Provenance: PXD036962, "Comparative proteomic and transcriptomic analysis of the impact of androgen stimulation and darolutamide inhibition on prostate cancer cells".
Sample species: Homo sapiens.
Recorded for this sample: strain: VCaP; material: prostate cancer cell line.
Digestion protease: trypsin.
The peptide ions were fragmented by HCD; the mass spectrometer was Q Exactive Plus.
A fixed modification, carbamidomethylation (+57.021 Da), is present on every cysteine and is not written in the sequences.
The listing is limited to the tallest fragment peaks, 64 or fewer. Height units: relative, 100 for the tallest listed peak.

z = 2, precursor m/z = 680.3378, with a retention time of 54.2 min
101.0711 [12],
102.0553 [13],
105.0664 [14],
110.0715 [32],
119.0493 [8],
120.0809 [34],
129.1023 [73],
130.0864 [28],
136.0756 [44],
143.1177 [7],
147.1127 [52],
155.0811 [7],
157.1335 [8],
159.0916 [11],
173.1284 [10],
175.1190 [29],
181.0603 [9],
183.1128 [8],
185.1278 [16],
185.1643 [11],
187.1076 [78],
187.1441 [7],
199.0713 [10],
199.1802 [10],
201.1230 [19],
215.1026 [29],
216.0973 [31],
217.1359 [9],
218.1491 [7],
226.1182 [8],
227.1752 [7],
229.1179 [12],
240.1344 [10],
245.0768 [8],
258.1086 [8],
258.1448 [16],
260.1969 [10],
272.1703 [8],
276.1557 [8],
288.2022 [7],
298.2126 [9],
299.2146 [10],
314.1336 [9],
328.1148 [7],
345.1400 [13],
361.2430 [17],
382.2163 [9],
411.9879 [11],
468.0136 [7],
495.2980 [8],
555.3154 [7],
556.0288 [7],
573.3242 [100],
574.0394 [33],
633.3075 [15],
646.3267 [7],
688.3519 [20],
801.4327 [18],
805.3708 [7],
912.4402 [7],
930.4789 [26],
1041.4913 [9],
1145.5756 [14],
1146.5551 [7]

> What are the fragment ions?
- 147.1127: y(1) +K
- 260.1969: y(2) +L
- 361.2430: y(3) +T
- 573.3242: y(5) +PD
- 688.3519: y(6) +D
- 801.4327: y(7) +L
- 930.4789: y(8) +E
- 1145.5756: y(10) +SQ
- 215.1026: b(2) +DV
- 129.1023: y(1)-H2O
- 130.0864: y(1)-NH3
- 555.3154: y(5)-H2O
- 187.1076: a(2)
- 314.1336: int(PDT)
- 328.1148: int(DPD)
- 345.1400: int(SQE)
- 101.0711: imm Q
- 102.0553: imm E

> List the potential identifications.
DVSQELDPDTLK
ID confidence: confident, 99%

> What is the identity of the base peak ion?
The peak at m/z 573.3242 is y(5): the last 5 residues (PDTLK), charge 1+.